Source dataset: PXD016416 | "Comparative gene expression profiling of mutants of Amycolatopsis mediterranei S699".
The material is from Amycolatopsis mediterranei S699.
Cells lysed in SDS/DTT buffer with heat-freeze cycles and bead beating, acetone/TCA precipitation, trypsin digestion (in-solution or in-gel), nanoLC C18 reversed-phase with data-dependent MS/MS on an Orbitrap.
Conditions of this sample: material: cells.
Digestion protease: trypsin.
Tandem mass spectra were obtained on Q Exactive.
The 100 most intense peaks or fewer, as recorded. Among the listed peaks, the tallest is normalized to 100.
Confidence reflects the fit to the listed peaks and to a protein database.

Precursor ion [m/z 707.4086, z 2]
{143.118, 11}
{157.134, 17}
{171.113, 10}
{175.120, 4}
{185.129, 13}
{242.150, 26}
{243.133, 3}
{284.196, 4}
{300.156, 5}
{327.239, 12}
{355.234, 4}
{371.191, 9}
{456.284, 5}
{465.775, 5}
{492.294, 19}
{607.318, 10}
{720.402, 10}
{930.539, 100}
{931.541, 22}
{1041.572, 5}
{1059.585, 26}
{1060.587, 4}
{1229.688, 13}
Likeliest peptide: ALGLEPILDFGLR [near certain, 99%]
Explained intensity: 96%; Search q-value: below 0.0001; Source protein: Nicotinate-nucleotide--dimethylbenzimidazole phosphoribosyltransferase (RAM_36160, A0A9R0UCF0); Residues: 294-306; Species: Amycolatopsis mediterranei; Precursor neutral mass: 1412.803 Da
Assigned peaks: 143.118 (int LG-CO); 157.134 (a(2)); 171.113 (int LG); 175.120 (y(1)); 185.129 (b(2)); 242.150 (b(3)); 243.133 (int LE); 284.196 (int LGL); 300.156 (int GLE); 327.239 (a(4)); 355.234 (b(4)); 465.775 (y(8)++); 492.294 (y(4)); 607.318 (y(5)); 720.402 (y(6)); 930.539 (y(8)); 931.541 (y(8) M+1); 1041.572 (y(9)-H2O); 1059.585 (y(9)); 1060.587 (y(9) M+1); 1229.688 (y(11))